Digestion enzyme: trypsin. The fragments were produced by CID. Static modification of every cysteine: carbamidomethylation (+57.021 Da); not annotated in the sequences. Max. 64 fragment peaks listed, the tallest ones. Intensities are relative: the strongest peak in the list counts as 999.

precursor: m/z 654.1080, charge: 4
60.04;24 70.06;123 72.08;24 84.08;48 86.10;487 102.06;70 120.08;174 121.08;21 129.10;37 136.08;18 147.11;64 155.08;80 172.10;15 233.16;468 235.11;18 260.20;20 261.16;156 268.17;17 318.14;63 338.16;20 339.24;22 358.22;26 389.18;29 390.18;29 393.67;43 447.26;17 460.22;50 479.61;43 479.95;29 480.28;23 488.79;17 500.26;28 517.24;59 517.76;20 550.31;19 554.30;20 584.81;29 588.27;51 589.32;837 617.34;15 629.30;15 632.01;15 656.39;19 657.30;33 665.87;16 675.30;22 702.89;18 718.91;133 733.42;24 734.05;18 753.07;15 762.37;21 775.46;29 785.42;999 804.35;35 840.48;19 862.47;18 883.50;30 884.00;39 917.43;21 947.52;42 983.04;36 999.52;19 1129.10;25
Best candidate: FLPGYAAGASELPLKVHETAVMALK
Confidence in the match: confident
Precursor error: -0.3 ppm
Matched intensity: 71%
Cleavages seen: 14 of 24
Order not fixed by the main ion series: G4-A6, G8-A9, S10-E11, L14-V16, T19-A23
Fragment annotation: {"785.42": "b23+++", "86.10": "L/I immonium", "233.16": "a2+", "120.08": "F immonium", "261.16": "b2+", "718.91": "y13++", "70.06": "P immonium", "155.08": "PG internal", "102.06": "E immonium", "147.11": "y1+", "318.14": "PGY internal", "517.24": "PGYAAG internal", "460.22": "PGYAA internal", "84.08": "K-NH3 immonium", "479.61": "y13+++", "947.52": "y18++", "884.00": "y16++ 13C", "129.10": "y1-H2O+", "983.04": "y19++", "883.50": "y16++", "775.46": "y14++", "389.18": "PGYA internal", "500.26": "y9++", "358.22": "b3+", "72.08": "V immonium", "733.42": "y7+", "60.04": "S immonium", "339.24": "PLK internal", "260.20": "y2+", "999.52": "y9+", "136.08": "Y immonium", "235.11": "YA internal", "862.47": "y8+", "268.17": "LPG internal", "447.26": "y12+++", "617.34": "y24++++", "632.01": "y18+++"}